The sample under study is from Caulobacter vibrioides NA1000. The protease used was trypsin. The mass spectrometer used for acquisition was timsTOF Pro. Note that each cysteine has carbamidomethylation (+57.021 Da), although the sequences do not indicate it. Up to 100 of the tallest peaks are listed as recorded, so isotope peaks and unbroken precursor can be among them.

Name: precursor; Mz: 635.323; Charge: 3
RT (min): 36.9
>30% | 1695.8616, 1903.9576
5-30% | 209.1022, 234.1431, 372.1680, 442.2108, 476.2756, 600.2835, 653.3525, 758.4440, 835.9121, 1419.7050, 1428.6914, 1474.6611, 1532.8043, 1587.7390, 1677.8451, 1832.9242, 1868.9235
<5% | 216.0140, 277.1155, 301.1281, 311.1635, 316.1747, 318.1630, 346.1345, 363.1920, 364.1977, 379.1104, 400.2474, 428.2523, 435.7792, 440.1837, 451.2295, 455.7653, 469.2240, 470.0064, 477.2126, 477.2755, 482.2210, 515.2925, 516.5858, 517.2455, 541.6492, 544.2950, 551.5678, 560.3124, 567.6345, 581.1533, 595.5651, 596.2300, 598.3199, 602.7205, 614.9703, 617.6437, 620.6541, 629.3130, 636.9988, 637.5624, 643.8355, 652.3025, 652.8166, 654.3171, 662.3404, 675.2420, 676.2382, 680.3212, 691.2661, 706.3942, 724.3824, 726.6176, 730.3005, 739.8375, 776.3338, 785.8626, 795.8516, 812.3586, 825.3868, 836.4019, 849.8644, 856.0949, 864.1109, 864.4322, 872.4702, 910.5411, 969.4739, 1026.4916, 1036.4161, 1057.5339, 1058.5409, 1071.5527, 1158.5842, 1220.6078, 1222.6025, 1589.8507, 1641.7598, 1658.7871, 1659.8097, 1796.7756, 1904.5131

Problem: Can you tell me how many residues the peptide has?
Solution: 16 amino acid residues.

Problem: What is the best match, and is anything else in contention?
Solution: AHYLDFERPIADLESK 99%

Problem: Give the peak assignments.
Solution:
y(2) 234.1431
y(3) 363.1920
y(4) 476.2756
y(6) 662.3404
y(8) 872.4702
y(12) 1419.7050
y(13) 1532.8043
y(14) 1695.8616
y(15) 1832.9242
b(2) 209.1022
b(3) 372.1680
b(5) 600.2835
b(12) 1428.6914
b(14)^2+ 835.9121
y(11)-18^2+ 643.8355
y(14)-18 1677.8451
prec-18^3+ 629.3130
prec 1903.9576
y(3) M+1 364.1977
y(4) M+1 477.2755